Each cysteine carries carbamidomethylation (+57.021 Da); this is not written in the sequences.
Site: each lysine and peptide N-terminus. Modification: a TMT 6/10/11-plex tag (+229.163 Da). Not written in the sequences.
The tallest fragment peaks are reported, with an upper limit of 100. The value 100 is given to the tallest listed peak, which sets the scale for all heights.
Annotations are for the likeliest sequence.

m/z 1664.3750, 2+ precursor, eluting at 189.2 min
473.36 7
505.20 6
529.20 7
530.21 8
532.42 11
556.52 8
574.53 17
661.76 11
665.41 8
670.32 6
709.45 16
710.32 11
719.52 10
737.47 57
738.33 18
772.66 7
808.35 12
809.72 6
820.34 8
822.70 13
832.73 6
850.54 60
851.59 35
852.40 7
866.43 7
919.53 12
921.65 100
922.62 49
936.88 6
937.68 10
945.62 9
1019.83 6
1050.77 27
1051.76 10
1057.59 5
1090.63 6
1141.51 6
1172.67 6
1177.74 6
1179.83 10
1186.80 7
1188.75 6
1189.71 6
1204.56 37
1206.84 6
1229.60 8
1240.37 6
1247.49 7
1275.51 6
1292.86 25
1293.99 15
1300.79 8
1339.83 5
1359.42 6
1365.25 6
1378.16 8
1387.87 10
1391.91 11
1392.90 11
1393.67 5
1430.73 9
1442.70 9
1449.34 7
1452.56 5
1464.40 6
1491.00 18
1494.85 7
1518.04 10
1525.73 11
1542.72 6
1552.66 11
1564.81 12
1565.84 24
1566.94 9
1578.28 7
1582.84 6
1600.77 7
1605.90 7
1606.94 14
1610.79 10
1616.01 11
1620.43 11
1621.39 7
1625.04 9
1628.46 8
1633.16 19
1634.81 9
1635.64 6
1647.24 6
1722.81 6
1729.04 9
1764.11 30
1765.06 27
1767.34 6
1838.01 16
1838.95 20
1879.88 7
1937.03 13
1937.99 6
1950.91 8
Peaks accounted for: {"473.36": "b3", "532.42": "y3", "556.52": "b4-18", "574.53": "b4", "709.45": "a5", "719.52": "b5-18", "737.47": "b5", "738.33": "b5+i", "822.70": "a6", "832.73": "b6-18", "850.54": "b6", "851.59": "b6+i", "921.65": "b7", "922.62": "b7+i", "937.68": "y6", "1050.77": "y7", "1051.76": "y7+i", "1172.67": "b10", "1179.83": "y8", "1204.56": "y20^2", "1292.86": "y9", "1293.99": "y9+i", "1391.91": "y10", "1392.90": "y10+i", "1491.00": "y11", "1564.81": "b13", "1605.90": "y12", "1764.11": "y14", "1765.06": "y14+i", "1838.01": "b16", "1838.95": "b16+i", "1937.03": "b17", "1937.99": "b17+i"}
Peptide call: GSVTYIAPPGNYDASDVVLELEFEGVK (prob. 99%)
Mods: only the fixed ones | Formula: C146[13C]8H237N31[15N]2O48 | Calculated monoisotopic mass: 3326.7328 Da | Error: +0.8 ppm | Matched intensity: 57% | Backbone bonds with an ion: 15 of 26 | Source protein: V-type proton ATPase catalytic subunit A (Atp6v1a, P50516) | Species: Mus musculus | Observed mass: 3326.735 Da | Stretches of unproven order: G1-V3, P8-G10, N11-D13, A14-S15, E22-E24, G25-K27

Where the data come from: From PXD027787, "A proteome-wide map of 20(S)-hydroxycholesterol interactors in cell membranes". Sample: Mus musculus. Recorded for this sample: strain: NIH3T3; material: cell lysate; extract: biotinylated 20(S)-hydroxycholesterol probe pulldown; method: TMT10plex labelling, real-time search. For digestion, trypsin was used. Fragmentation technique: CID. Fragment masses are of low resolution, good to about 0.5 m/z.